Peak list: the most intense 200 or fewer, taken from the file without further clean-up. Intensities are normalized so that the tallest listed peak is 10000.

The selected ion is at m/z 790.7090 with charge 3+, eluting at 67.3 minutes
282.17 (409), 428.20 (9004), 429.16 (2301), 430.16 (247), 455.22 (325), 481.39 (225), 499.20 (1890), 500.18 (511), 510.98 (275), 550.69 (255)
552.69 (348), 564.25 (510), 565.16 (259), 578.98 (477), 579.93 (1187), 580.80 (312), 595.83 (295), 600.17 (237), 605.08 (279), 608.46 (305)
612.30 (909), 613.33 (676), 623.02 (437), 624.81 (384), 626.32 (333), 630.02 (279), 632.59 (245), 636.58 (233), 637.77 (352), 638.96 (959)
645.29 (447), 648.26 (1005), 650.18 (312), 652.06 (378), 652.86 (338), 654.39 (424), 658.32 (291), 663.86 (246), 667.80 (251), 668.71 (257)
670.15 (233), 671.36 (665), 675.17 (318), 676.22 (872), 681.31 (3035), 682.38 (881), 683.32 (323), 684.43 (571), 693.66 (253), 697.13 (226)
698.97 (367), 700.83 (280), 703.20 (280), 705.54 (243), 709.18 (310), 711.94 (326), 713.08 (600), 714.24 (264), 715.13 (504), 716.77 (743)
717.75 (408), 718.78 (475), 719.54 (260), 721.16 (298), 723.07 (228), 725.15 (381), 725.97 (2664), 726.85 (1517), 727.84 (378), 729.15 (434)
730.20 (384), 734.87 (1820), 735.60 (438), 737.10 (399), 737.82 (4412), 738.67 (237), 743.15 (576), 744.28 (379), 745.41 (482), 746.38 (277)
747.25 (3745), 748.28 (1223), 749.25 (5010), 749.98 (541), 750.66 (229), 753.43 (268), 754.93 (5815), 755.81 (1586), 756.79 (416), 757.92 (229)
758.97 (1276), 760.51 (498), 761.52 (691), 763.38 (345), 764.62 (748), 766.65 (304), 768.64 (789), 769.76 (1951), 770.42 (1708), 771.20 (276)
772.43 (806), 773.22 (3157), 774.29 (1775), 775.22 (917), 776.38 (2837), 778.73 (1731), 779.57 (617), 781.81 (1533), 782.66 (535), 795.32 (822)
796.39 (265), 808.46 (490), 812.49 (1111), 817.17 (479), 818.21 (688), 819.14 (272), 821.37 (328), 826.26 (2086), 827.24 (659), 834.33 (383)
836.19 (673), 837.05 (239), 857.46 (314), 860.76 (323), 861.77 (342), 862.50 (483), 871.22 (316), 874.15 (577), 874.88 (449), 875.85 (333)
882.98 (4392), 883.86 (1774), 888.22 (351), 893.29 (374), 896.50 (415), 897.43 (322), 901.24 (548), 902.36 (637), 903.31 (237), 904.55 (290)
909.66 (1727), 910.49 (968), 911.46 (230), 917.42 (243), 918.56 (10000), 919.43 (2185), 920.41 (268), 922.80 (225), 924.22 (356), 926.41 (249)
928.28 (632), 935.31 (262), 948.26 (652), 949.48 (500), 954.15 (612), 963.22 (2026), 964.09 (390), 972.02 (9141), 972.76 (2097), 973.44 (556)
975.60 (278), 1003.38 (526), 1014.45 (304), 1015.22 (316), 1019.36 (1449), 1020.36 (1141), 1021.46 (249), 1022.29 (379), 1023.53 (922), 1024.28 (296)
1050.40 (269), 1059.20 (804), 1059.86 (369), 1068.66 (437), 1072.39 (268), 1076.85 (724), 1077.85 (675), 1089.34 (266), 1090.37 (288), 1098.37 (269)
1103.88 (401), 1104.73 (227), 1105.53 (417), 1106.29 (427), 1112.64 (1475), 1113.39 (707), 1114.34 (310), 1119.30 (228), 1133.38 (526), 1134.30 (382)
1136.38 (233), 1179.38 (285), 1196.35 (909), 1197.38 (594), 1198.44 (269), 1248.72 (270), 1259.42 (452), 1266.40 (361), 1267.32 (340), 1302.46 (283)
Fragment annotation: no assignments
Candidate: none found

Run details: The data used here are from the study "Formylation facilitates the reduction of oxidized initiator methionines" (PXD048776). Origin (species): Escherichia coli. Sample conditions: method: C18 nanoLC, Orbitrap Fusion Lumos, positive mode, DDA CID. Proteins were cut into peptides with trypsin. Fragmentation technique: CID. Fragments were measured at unit resolution, so match them within 0.5 m/z.